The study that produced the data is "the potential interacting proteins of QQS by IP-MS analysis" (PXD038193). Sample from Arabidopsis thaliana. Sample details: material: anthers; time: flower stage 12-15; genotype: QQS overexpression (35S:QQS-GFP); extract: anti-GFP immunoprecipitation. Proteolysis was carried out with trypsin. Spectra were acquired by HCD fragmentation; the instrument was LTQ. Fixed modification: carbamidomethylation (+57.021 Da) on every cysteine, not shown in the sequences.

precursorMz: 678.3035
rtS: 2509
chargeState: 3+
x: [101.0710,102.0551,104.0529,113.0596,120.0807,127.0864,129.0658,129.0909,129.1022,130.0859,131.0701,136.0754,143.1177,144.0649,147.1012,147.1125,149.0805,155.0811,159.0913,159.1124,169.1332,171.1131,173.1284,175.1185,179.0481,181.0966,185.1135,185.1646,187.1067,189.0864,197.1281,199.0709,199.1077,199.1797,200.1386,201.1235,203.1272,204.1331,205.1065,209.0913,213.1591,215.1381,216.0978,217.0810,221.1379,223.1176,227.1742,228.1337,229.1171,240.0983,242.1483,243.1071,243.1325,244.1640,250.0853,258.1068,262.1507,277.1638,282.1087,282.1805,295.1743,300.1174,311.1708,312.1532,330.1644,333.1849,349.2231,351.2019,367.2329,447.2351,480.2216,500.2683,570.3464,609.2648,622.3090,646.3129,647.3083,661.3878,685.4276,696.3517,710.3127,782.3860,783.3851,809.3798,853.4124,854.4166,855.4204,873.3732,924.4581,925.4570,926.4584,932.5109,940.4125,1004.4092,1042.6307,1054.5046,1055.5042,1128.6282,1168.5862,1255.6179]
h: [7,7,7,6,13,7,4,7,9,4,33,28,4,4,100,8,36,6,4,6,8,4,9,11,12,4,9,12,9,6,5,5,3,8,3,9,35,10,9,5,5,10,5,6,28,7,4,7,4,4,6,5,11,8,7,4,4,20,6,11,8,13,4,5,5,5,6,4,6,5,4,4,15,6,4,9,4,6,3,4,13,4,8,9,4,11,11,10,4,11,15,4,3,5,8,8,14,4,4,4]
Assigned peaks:
- 101.0710: Q immonium
- 102.0551: E immonium
- 104.0529: M immonium
- 136.0754: Y immonium
- 175.1185: y1
- 189.0864: a2
- 199.0709: b2-H2O
- 217.0810: b2
- 262.1507: y2
- 300.1174: b3-H2O
- 333.1849: y3
- 480.2216: y4
- 609.2648: y5
- 646.3129: y6-CH4SO
- 710.3127: y6
- 809.3798: y7-CH4SO
- 873.3732: y7
- 940.4125: y8-CH4SO
- 1004.4092: y8
Candidate sequences:
1. DTTLNGAVEQMYTEM[Oxidation]ASR - high
Modifications: oxidation on M15 | Stretches of unproven order: D1-T2, T3-Q10
Another precursor seems to contribute: VSIEAASTFGWGK (2+, m/z 676.85): y1 147.1125, b2 187.1067, y2 204.1331, y4 447.2351, b5 500.2683, y8 853.4124, y9 924.4581